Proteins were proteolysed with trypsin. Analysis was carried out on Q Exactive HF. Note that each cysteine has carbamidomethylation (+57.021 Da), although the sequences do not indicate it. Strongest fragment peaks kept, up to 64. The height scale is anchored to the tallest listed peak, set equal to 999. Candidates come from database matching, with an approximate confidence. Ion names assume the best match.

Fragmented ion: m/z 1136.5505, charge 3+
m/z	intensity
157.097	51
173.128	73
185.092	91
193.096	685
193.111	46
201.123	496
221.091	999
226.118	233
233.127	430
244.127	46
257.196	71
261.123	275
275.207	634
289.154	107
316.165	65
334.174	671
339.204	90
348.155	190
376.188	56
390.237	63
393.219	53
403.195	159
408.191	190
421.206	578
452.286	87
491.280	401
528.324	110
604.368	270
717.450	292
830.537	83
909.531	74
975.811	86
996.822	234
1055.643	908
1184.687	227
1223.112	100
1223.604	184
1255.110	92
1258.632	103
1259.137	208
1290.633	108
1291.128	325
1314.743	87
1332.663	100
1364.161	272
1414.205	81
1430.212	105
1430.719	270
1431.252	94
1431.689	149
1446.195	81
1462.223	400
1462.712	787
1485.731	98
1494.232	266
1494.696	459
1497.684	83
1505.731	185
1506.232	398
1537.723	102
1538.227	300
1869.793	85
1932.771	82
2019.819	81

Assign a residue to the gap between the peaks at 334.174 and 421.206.
It works out to 87.032, which fits serine (S) (residue mass 87.032).

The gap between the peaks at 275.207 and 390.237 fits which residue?
Here the gap is 115.030, a match for aspartate (D) with its residue mass of 115.027.

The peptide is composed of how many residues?
It has 29 residues.

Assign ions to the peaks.
y2 at 275.21, y3 at 390.24, y4 at 491.28, y5 at 604.37, y6 at 717.45, y7 at 830.54, y9 at 1055.64, y9(2+) at 528.32, y10 at 1184.69, y21(2+) at 1255.11, y22(2+) at 1290.63, y23(2+) at 1364.16, y25(2+) at 1494.23, y26(2+) at 1537.72, b2 at 221.09, b3 at 334.17, b4 at 421.21, y2-H2O at 257.20, y21-CH4SO(2+) at 1223.11, y22-CH4SO(2+) at 1258.63, y25-CH4SO(2+) at 1462.22, y25-NH3(2+) at 1485.73, y26-CH4SO(2+) at 1505.73, b3-H2O at 316.17, b4-H2O at 403.20, a2 at 193.10, int. SP-CO at 157.10, int. IS-CO at 173.13, int. SP at 185.09, int. IS at 201.12, int. PQ at 226.12, int. PY-CO at 233.13, int. DK at 244.13, int. PY at 261.12, int. PQI at 339.20, int. SPY at 348.16, int. PYF at 408.19, int. PQIL at 452.29, y21-CH4SO(2+) M+1 at 1223.60, y22-CH4SO(2+) M+1 at 1259.14, y22(2+) M+1 at 1291.13, y25-CH4SO(2+) M+1 at 1462.71, y26-CH4SO(2+) M+1 at 1506.23, y26(2+) M+1 at 1538.23

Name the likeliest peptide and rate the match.
GYISPYFATDM(ox)ERM(ox)EASLEEPQILITDKK
Match confidence: 0.99
Alternatives: n/a

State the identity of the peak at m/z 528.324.
For m/z 528.324, the assignment is y9(2+): the last 9 residues (PQILITDKK), charge 2+.

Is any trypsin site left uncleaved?
Missed after R13 and K28; count 2.

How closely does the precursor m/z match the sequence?
That is an error of -0.5 ppm, since the calculated m/z is 1136.5510.